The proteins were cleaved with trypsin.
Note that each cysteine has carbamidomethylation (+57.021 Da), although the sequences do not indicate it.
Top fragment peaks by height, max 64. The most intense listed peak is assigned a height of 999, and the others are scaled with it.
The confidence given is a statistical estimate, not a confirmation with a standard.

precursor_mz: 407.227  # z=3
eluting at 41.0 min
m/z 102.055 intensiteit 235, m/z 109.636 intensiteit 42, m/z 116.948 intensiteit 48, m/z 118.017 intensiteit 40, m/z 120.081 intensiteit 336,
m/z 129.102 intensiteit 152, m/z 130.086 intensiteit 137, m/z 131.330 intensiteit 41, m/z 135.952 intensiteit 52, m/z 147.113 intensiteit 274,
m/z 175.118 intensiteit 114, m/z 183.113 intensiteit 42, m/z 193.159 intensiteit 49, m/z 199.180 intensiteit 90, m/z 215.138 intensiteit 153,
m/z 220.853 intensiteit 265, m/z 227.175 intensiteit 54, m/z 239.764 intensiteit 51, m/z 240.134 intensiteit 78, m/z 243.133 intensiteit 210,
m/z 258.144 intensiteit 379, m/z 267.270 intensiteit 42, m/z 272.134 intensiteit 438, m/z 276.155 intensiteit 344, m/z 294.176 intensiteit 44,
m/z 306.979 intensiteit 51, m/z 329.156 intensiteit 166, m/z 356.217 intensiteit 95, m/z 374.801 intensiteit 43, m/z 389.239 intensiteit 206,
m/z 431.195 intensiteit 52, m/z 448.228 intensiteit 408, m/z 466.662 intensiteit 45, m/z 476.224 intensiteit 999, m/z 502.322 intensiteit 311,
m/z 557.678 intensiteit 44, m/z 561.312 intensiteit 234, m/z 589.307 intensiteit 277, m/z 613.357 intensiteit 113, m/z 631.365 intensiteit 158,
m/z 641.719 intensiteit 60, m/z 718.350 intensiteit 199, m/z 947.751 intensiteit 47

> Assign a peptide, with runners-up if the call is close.
RN(deam)GFLELIEK - 0.99

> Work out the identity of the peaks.
b4 476.224 | b2 272.134 | a4 448.228 | y2-H2O 258.144 | y2 276.155 | F immonium 120.081 | y4 502.322 | b5 589.307 | y1 147.113 | E immonium 102.055 | a5 561.312 | int LE 243.133 | y3 389.239 | b6 718.350 | b3 329.156 | y5 631.365 | int LE-CO 215.138 | y1-H2O 129.102 | y1-NH3 130.086 | y5-H2O 613.357 | int LEL 356.217 | int LI-CO 199.180 | int LI 227.175

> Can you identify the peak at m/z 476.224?
The m/z 476.224 peak is b4, meaning the first 4 residues (RNGF), charge 1+.

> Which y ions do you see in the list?
y1, y2, y3, y4 and y5.

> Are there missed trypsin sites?
1: after R1.